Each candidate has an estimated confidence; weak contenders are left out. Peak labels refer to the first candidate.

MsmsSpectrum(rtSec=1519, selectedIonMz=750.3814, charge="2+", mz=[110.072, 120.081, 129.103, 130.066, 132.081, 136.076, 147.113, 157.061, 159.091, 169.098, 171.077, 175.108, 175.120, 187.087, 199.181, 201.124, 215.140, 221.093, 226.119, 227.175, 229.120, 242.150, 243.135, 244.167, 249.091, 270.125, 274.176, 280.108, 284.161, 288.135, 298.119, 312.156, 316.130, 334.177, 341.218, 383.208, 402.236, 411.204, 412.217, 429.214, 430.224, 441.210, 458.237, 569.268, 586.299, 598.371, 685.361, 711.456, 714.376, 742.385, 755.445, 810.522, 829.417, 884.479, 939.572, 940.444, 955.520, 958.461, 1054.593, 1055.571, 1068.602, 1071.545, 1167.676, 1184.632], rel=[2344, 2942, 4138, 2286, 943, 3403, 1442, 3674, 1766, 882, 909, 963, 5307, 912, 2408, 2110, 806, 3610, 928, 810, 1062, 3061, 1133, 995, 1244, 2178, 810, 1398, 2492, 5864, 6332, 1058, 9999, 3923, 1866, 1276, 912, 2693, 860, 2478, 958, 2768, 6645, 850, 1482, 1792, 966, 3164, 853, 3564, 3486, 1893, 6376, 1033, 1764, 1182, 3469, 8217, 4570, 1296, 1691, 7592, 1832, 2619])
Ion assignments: 175.120 y1 | 458.237 y4 | 586.299 y5 | 685.361 y6 | 742.385 y7 | 829.417 y8 | 958.461 y9 | 1071.545 y10 | 1184.632 y11 | 316.130 b2 | 429.214 b3 | 441.210 y4-NH3 | 569.268 y5-NH3 | 334.177 y6-H2O++ | 940.444 y9-H2O | 298.119 b2-H2O | 411.204 b3-H2O | 288.135 a2 | 199.181 int(II-CO) | 215.140 int(IE-CO) | 226.119 int(QP) | 227.175 int(II) | 243.135 int(IE) | 159.091 immonium W
Sequence: EWIIESGVQPGER, probability 99%
Mods: none
Molecular formula: C66H102N18O22
Theoretical neutral mass: 1498.7416 Da
Bond coverage: 9 of 12
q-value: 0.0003
Source protein: RND efflux system, membrane fusion protein (NITMOv2_0024, A0A0K2G6A9)
Protein's organism: Nitrospira moscoviensis
Neutral mass: 1498.748 Da
Residues whose order the peaks leave open: E1-W2, P10-E12
Looks chimeric with: YGLIDEVITRPPK/2 at m/z 750.93, with 147.113 y1 | 221.093 b2 | 244.167 y2 | 341.218 y3 | 598.371 y5 | 711.456 y6 | 810.522 y7 | 1054.593 y9 | 1167.676 y10

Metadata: organism=Nitrospira moscoviensis. Conditions of this sample: strain: M-1; genome: NZ_CP011801.1; material: cells; medium: NOB mineral salts medium with nitrite; setting: membrane bioreactor, steady state; extract: membrane protein fraction (DDM solubilised). Enzyme used for proteolysis: trypsin. The peptides were measured on Q Exactive.